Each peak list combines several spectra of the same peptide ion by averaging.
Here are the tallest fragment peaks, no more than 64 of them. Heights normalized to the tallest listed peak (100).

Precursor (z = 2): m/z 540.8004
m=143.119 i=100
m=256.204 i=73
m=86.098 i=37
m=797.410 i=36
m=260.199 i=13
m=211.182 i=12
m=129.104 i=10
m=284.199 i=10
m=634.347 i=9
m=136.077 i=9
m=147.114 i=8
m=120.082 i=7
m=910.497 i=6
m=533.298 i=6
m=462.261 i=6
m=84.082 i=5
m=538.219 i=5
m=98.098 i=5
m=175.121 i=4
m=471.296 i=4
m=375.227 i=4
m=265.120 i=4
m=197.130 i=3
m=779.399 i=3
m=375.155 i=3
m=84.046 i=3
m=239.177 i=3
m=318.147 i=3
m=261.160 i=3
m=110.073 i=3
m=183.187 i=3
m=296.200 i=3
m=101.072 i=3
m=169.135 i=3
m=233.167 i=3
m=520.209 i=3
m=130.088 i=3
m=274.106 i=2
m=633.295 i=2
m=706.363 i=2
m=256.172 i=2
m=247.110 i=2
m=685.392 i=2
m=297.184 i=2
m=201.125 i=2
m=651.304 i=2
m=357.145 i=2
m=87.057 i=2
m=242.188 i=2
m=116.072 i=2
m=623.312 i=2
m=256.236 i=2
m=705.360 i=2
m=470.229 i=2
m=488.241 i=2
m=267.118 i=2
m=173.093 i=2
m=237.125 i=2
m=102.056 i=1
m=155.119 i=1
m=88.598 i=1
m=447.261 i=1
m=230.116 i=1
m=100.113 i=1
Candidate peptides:
1. (+57.02)-LIYTASDLK	secure
Modified residues: carbamidomethylation on the N-terminus | Chemical formula: C49H81N11O16 | Calculated monoisotopic mass: 1079.5863 Da | Backbone bonds with an ion: 8 of 8 | Protein match: 3-hydroxydecanoyl-[acyl-carrier-protein] dehydratase (fabA, P0A6Q3) | Protein positions: 154-162 | Species: Escherichia coli
What each peak is:
m=143.119 i=100 a1
m=256.204 i=73 a2
m=86.098 i=37 L/I immonium
m=797.410 i=36 y7
m=260.199 i=13 y2
m=211.182 i=12 unassigned
m=129.104 i=10 y1-H2O
m=284.199 i=10 b2
m=634.347 i=9 y6
m=136.077 i=9 Y immonium
m=147.114 i=8 y1
m=120.082 i=7 unassigned
m=910.497 i=6 y8
m=533.298 i=6 y5
m=462.261 i=6 y4
m=84.082 i=5 K-NH3 immonium
m=538.219 i=5 unassigned
m=98.098 i=5 unassigned
m=175.121 i=4 unassigned
m=471.296 i=4 unassigned
m=375.227 i=4 y3
m=265.120 i=4 int(YT)
m=197.130 i=3 unassigned
m=779.399 i=3 y7-H2O
m=375.155 i=3 int(TASD)
m=84.046 i=3 unassigned
m=239.177 i=3 unassigned
m=318.147 i=3 unassigned
m=261.160 i=3 unassigned
m=110.073 i=3 unassigned
m=183.187 i=3 unassigned
m=296.200 i=3 unassigned
m=101.072 i=3 unassigned
m=169.135 i=3 unassigned
m=233.167 i=3 unassigned
m=520.209 i=3 unassigned
m=130.088 i=3 y1-NH3
m=274.106 i=2 int(ASD)
m=633.295 i=2 unassigned
m=706.363 i=2 unassigned
m=256.172 i=2 unassigned
m=247.110 i=2 int(YT-H2O)
m=685.392 i=2 unassigned
m=297.184 i=2 unassigned
m=201.125 i=2 unassigned
m=651.304 i=2 unassigned
m=357.145 i=2 unassigned
m=87.057 i=2 unassigned
m=242.188 i=2 y2-H2O
m=116.072 i=2 unassigned
m=623.312 i=2 unassigned
m=256.236 i=2 unassigned
m=705.360 i=2 unassigned
m=470.229 i=2 unassigned
m=488.241 i=2 unassigned
m=267.118 i=2 unassigned
m=173.093 i=2 int(TA)
m=237.125 i=2 int(YT-CO)
m=102.056 i=1 unassigned
m=155.119 i=1 unassigned
m=88.598 i=1 unassigned
m=447.261 i=1 b3
m=230.116 i=1 unassigned
m=100.113 i=1 unassigned

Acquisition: organism=Escherichia coli. Fragmented by HCD.